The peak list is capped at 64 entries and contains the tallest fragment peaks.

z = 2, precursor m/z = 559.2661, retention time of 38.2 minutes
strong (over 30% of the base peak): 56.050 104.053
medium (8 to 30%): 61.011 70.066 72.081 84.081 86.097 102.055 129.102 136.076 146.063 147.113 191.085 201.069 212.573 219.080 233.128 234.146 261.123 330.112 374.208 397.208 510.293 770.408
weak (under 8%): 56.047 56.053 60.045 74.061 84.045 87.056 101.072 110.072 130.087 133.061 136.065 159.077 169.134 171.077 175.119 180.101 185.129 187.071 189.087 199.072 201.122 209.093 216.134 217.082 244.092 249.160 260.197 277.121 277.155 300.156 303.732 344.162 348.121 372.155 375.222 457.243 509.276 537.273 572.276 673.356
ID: MSEPYLYSK [near certain]
PTMs: none | Chemical formula: C51H76N10O16S | Matched intensity: 69% | Cleavages seen: 7 of 8 | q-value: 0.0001 | Species: Fructobacillus tropaeoli | Observed mass: 1116.518 Da | Order not shown by the fragments: M1-S2
Identified fragments: 60.045 is imm S, 70.066 is imm P, 84.045 is imm E-H2O, 84.081 is imm K-NH3, 86.097 is imm L/I, 102.055 is imm E, 104.053 is imm M, 129.102 is y1-H2O, 130.087 is y1-NH3, 136.076 is imm Y, 147.113 is y1, 189.087 is int SE-CO, 191.085 is a2, 199.072 is int SE-H2O, 201.069 is b2-H2O, 216.134 is y2-H2O, 217.082 is int SE, 219.080 is b2, 233.128 is int PY-CO, 234.146 is y2, 249.160 is int YL-CO, 261.123 is int PY, 277.155 is int YL, 330.112 is b3-H2O, 348.121 is b3, 374.208 is int PYL, 397.208 is y3, 510.293 is y4, 537.273 is int PYLY, 673.356 is y5, 770.408 is y6

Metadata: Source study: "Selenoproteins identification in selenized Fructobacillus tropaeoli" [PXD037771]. The biological source of the sample is Fructobacillus tropaeoli. The enzyme used for digestion was trypsin. Tandem mass spectra were obtained on Q Exactive HF by means of HCD fragmentation.